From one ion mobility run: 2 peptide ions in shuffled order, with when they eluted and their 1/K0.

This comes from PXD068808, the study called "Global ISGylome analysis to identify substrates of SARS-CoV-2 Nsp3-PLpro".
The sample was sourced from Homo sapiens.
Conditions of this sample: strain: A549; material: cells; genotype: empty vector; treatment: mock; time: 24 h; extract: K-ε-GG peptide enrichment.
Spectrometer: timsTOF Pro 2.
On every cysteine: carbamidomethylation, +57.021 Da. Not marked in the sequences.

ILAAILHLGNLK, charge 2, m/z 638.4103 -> 1/K0 0.922, RT 41.5 min
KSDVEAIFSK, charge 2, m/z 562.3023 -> 1/K0 0.848, RT 28.5 min